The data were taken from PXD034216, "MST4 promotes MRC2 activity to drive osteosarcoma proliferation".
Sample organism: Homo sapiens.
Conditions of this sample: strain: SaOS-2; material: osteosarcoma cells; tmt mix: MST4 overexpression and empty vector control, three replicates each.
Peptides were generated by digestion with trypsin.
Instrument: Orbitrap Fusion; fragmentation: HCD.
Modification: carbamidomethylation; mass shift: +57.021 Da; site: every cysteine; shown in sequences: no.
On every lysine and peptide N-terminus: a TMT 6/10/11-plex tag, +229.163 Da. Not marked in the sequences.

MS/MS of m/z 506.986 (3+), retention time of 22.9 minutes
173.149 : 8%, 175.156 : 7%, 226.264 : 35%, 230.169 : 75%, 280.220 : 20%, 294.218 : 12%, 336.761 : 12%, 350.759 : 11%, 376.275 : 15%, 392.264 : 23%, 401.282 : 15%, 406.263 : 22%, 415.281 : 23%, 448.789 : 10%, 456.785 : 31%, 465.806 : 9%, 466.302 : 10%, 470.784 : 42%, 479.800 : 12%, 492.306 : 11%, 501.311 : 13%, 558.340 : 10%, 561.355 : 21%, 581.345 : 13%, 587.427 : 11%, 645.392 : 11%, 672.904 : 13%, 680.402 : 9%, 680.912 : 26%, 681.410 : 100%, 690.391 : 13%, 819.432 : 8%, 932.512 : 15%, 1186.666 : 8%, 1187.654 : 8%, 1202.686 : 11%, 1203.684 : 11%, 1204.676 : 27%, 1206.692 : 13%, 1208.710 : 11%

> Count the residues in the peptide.
Peptide length = 7 residues.

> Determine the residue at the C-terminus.
That is lysine (K).

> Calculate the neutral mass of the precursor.
Mass (neutral) 1517.936 Da, computed as (m/z − 1.00728) × 3.

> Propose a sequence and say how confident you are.
KLEEGQK
Confidence: secure, 98%

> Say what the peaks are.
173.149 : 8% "n/a", 175.156 : 7% "n/a", 226.264 : 35% "n/a", 230.169 : 75% "tag ion", 280.220 : 20% "n/a", 294.218 : 12% "b1++", 336.761 : 12% "n/a", 350.759 : 11% "b2++", 376.275 : 15% "y1+", 392.264 : 23% "n/a", 401.282 : 15% "n/a", 406.263 : 22% "n/a", 415.281 : 23% "b3++", 448.789 : 10% "n/a", 456.785 : 31% "n/a", 465.806 : 9% "n/a", 466.302 : 10% "n/a", 470.784 : 42% "n/a", 479.800 : 12% "b4++", 492.306 : 11% "n/a", 501.311 : 13% "parent-NH3+++", 558.340 : 10% "n/a", 561.355 : 21% "y3+", 581.345 : 13% "n/a", 587.427 : 11% "b1+", 645.392 : 11% "n/a", 672.904 : 13% "n/a", 680.402 : 9% "n/a", 680.912 : 26% "n/a", 681.410 : 100% "n/a", 690.391 : 13% "y4+", 819.432 : 8% "y5+", 932.512 : 15% "y6+", 1186.666 : 8% "n/a", 1187.654 : 8% "n/a", 1202.686 : 11% "n/a", 1203.684 : 11% "n/a", 1204.676 : 27% "n/a", 1206.692 : 13% "n/a", 1208.710 : 11% "n/a"

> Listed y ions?
y1, y3, y4, y5 and y6.